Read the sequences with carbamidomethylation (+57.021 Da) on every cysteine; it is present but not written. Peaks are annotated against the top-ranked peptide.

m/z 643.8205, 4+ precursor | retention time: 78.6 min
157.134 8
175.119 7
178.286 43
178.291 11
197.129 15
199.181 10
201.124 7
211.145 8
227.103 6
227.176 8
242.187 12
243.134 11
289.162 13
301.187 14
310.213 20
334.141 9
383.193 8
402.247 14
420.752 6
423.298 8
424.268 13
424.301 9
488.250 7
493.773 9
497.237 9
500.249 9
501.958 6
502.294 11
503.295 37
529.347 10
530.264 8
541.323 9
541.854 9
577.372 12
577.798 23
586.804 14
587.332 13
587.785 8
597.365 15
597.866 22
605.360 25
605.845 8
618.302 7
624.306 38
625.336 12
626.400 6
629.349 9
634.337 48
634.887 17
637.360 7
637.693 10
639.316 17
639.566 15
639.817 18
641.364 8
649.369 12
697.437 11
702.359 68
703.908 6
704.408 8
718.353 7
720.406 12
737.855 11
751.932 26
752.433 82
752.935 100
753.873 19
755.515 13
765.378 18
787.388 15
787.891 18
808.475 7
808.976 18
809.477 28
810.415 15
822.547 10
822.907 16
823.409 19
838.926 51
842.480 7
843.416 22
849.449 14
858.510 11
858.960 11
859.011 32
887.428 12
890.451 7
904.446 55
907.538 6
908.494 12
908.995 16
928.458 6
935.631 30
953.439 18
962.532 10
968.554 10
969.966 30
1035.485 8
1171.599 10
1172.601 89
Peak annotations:
- y1 +R, 175.12
- y2 +N, 289.16
- y3 +L, 402.25
- y4 +T, 503.30
- y5 +M, 634.34
- y6 +M, 765.38
- y6^2+, 383.19
- y8 +GM, 953.44
- y13^2+, 737.86
- y14^2+ +V, 787.39
- y15^2+ +A, 822.91
- y16^2+ +E, 887.43
- y17^3+ +P, 624.31
- b4, 424.27
- b5 +Y, 587.33
- b6 +D, 702.36
- b8 +PE, 928.46
- b9^2+ +A, 500.25
- b13^2+, 718.35
- b14^2+ +A, 753.87
- b15^2+ +I, 810.42
- b16^2+ +G, 838.93
- b17^2+ +M, 904.45
- b18^2+ +M, 969.97
- b19^2+ +M, 1035.49
- precursor-H2O^4+, 639.32
- precursor-NH3^4+, 639.57
- precursor-NH3^4+ M+1, 639.82
- y14^2+ M+1, 787.89
- y15^2+ M+1, 823.41
Leading candidate: RVPAYDPEAVAEHAIGMMMTLNR
Probability: 99%
Close rivals: none
PTMs: none
Elemental formula: C110H178N32O33S3
Calculated monoisotopic mass: 2571.2396 Da
Precursor mass error: +5.2 ppm
Backbone bonds with an ion: 17 of 22
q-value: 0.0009
Protein: D-lactate dehydrogenase (ldhA, P52643)
Precursor neutral mass: 2571.253 Da
Order not shown by the fragments: R1-A4, A11-H13

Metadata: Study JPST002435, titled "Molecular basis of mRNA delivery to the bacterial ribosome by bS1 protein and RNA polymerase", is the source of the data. Material from Escherichia coli was analysed. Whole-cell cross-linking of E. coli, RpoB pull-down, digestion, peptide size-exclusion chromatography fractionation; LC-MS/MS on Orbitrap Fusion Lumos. Recorded for this sample: fraction: peptide SEC fraction 7. The enzyme used for digestion was trypsin. Acquired on Orbitrap Fusion Lumos with HCD.